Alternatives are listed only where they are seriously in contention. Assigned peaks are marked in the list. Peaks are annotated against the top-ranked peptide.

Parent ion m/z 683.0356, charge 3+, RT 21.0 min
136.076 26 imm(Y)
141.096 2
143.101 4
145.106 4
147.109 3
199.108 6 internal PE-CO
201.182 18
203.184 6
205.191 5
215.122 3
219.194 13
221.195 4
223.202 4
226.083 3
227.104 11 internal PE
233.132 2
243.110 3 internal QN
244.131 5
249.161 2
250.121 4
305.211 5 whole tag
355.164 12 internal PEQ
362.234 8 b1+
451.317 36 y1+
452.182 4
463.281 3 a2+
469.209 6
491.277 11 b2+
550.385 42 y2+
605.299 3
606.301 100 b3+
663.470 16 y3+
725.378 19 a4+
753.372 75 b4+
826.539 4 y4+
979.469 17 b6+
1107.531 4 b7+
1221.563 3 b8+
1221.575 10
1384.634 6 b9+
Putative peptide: [+304.2054]-GEDFPEQNYIVK[+304.2054] (prob. 0.99)
Elemental formula: C79[13C]14H143N21[15N]2O28
Precursor error: -1.6 ppm
Explained intensity: 79%
Bond coverage: 10 of 11
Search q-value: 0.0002
Protein match: Formate dehydrogenase, mitochondrial (Ahy_A05g022553, A0A444Z225)
Residues: 363-374
Species: Arachis hypogaea
Precursor neutral mass: 2046.085 Da

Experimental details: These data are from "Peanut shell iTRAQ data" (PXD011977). Source species: Arachis hypogaea. Sample details: run type: fraction series; material: shell; extract: high-pH reversed-phase peptide fraction; itraq channels: mixed treatment conditions. The proteins underwent trypsin digestion. Tandem mass spectra were obtained on TripleTOF 5600.